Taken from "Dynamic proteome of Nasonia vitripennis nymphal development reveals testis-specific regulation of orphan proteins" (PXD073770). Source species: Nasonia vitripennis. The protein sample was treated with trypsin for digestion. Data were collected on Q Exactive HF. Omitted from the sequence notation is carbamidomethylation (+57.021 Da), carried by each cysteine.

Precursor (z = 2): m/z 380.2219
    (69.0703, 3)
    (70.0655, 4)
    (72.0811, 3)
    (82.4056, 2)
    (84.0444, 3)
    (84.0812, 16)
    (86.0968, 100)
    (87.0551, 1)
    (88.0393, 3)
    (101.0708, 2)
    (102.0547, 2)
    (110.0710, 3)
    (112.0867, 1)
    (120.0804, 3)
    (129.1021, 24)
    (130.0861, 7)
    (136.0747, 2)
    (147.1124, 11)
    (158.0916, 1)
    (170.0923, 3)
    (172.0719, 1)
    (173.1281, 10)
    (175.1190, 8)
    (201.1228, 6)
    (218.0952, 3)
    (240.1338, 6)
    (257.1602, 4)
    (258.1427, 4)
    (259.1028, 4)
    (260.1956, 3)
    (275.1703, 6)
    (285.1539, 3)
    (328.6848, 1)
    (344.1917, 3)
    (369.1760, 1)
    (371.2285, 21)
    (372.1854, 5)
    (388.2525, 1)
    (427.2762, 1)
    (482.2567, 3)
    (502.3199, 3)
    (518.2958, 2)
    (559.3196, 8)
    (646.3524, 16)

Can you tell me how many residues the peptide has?
7 residues.

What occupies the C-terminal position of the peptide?
K, lysine.

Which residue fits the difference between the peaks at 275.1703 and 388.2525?
A difference of 113.0822 is observed; it matches leucine or isoleucine (L/I), residue mass 113.0841.

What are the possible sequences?
ISGNIQK (98%)

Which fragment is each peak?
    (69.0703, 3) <none>
    (70.0655, 4) <none>
    (72.0811, 3) <none>
    (82.4056, 2) <none>
    (84.0444, 3) <imm Q-NH3>
    (84.0812, 16) <imm K-NH3>
    (86.0968, 100) <imm L/I>
    (87.0551, 1) <imm N>
    (88.0393, 3) <none>
    (101.0708, 2) <imm Q>
    (102.0547, 2) <none>
    (110.0710, 3) <none>
    (112.0867, 1) <none>
    (120.0804, 3) <none>
    (129.1021, 24) <y1-H2O>
    (130.0861, 7) <y1-NH3>
    (136.0747, 2) <none>
    (147.1124, 11) <y1>
    (158.0916, 1) <none>
    (170.0923, 3) <none>
    (172.0719, 1) <internal GN>
    (173.1281, 10) <a2>
    (175.1190, 8) <none>
    (201.1228, 6) <b2>
    (218.0952, 3) <none>
    (240.1338, 6) <b3-H2O>
    (257.1602, 4) <y2-H2O>
    (258.1427, 4) <b3>
    (259.1028, 4) <internal SGN>
    (260.1956, 3) <none>
    (275.1703, 6) <y2>
    (285.1539, 3) <internal GNI>
    (328.6848, 1) <none>
    (344.1917, 3) <a4>
    (369.1760, 1) <none>
    (371.2285, 21) <y3-NH3>
    (372.1854, 5) <b4>
    (388.2525, 1) <y3>
    (427.2762, 1) <none>
    (482.2567, 3) <none>
    (502.3199, 3) <none>
    (518.2958, 2) <none>
    (559.3196, 8) <y5>
    (646.3524, 16) <y6>

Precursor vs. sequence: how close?
The error is +0.8 ppm, given a calculated m/z of 380.2216.

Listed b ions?
b2, b3 and b4.

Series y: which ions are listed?
y1, y2, y3, y5 and y6.

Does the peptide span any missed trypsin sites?
No.